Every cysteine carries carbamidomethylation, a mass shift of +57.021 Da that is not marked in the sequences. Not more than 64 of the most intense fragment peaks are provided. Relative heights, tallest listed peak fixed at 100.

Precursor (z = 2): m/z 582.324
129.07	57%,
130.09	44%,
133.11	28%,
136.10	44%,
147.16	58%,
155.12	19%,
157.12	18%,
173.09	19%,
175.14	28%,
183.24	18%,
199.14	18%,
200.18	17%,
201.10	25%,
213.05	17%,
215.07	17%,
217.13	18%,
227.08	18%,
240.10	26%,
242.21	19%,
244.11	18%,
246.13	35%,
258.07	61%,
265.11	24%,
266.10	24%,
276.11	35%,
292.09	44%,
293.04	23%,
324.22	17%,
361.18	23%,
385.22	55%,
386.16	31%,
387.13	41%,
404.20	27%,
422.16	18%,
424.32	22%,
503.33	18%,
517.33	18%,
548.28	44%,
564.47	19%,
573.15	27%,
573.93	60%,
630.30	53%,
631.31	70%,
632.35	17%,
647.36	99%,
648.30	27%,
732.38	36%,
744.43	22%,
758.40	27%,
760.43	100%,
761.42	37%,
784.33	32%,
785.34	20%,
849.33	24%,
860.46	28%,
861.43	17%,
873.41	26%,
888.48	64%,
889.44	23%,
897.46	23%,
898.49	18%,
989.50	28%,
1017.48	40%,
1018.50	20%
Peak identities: [(129.07, "y(1)-H2O"), (136.10, "immonium Y"), (147.16, "y(1)"), (276.11, "y(2)"), (292.09, "b(2)"), (517.33, "y(4)"), (573.15, "p-H2O^2"), (630.30, "y(5)"), (647.36, "b(5)"), (648.30, "b(5) iso1"), (758.40, "y(6)"), (860.46, "a(7)"), (888.48, "b(7)"), (889.44, "b(7) iso1"), (989.50, "a(8)"), (1017.48, "b(8)")]
Sequence: KYNQLQLEK
Chance of being right: 55%
Alternative assignments: KYNQLLQEK (confidence 35%); RIDYVLQEK (confidence 5%)

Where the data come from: Source species: Homo sapiens. enzyme=trypsin. Instrument for these spectra: Orbitrap Fusion Lumos. Fragments were measured at unit resolution, so match them within 0.5 m/z.